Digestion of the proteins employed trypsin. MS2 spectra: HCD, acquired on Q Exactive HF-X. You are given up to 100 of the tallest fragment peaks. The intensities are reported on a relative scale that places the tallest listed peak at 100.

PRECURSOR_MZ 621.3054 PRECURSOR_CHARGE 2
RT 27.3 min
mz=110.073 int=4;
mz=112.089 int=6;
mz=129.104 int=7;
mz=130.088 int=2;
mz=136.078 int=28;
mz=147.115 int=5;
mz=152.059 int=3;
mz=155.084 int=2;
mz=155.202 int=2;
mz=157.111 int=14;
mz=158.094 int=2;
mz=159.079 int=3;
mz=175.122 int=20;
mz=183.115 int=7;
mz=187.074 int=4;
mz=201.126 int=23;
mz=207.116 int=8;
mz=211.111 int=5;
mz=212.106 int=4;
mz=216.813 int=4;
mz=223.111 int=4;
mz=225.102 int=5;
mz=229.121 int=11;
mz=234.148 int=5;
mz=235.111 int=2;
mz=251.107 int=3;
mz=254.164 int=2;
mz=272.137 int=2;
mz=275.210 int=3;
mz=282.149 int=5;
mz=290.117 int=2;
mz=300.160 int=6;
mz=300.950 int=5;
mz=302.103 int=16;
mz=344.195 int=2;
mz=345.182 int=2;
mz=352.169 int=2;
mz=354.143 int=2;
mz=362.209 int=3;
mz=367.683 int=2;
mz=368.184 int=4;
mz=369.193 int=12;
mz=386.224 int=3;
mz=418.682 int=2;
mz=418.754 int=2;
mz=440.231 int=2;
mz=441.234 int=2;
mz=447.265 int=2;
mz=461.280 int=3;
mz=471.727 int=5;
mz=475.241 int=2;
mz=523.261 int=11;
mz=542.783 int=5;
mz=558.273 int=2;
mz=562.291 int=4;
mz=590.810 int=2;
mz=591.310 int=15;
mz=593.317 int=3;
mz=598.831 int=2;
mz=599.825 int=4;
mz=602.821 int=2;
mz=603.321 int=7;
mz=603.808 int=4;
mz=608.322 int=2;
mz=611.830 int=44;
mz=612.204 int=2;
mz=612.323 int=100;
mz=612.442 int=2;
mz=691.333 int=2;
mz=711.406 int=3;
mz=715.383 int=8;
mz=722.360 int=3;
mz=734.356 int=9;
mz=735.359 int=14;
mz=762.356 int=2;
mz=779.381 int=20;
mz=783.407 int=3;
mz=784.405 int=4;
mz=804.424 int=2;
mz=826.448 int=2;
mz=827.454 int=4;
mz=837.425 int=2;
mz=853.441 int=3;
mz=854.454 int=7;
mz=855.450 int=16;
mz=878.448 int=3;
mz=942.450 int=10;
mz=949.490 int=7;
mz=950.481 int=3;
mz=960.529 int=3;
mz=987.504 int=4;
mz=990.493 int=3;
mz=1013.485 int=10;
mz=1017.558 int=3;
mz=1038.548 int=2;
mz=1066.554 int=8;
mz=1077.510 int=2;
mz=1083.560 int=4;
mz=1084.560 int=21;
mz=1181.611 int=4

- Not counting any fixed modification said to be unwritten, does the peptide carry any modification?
  Yes, specifically oxidation on M7.

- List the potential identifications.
  EVAYGNM(+15.99)VQSK
How sure: firm, 99%

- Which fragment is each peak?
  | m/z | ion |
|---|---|
| 147.115 | y1 +K |
| 234.148 | y2 +S |
| 362.209 | y3 +Q |
| 461.280 | y4 +V |
| 608.322 | y5 +M(+15.99) |
| 722.360 | y6 +N |
| 779.381 | y7 +G |
| 942.450 | y8 +Y |
| 471.727 | y8++ |
| 1013.485 | y9 +A |
| 229.121 | b2 +EV |
| 300.160 | b3 +A |
| 129.104 | y1-H2O |
| 130.088 | y1-NH3 |
| 344.195 | y3-H2O |
| 345.182 | y3-NH3 |
| 715.383 | y7-CH4SO |
| 762.356 | y7-NH3 |
| 878.448 | y8-CH4SO |
| 949.490 | y9-CH4SO |
| 211.111 | b2-H2O |
| 282.149 | b3-H2O |
| 201.126 | a2 |
| 136.078 | imm(Y) |

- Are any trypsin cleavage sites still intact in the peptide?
  There are none.

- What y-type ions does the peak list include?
  y1, y2, y3, y4, y5, y6, y7, y8 and y9.